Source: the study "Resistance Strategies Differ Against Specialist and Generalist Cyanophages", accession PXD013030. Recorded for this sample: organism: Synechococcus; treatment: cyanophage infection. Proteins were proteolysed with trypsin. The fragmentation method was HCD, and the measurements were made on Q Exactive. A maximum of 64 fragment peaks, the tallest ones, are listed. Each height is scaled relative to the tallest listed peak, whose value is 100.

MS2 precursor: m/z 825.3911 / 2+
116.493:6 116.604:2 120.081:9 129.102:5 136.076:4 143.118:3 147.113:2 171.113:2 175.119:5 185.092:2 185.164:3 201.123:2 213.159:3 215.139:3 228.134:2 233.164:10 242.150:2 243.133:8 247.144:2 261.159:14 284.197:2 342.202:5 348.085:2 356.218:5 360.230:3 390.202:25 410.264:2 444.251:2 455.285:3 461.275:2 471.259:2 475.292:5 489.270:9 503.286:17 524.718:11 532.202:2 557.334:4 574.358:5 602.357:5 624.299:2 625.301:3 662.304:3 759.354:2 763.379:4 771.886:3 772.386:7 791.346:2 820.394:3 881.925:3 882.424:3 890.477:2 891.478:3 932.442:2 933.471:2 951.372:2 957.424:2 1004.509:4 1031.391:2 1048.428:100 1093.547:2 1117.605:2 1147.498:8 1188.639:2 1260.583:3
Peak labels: [(120.081, "imm F"), (175.119, "y1+"), (185.164, "int LV-CO"), (213.159, "int LV"), (215.139, "int LE-CO"), (233.164, "a2+"), (243.133, "int LE"), (261.159, "b2+"), (342.202, "int ELV"), (356.218, "int LEL"), (390.202, "b3+"), (455.285, "int LELV"), (475.292, "a4+"), (503.286, "b4+"), (524.718, "y9++"), (574.358, "a5+"), (602.357, "b5+"), (662.304, "y6+"), (791.346, "y7+"), (951.372, "y8+"), (1048.428, "y9+"), (1147.498, "y10+"), (1260.583, "y11+")]
Proposed peptide: FLELVPC(cam)EAC(cam)AGQR (99%)
Modified residues: carbamidomethylation on C7 and carbamidomethylation on C10
Error: -1.5 ppm
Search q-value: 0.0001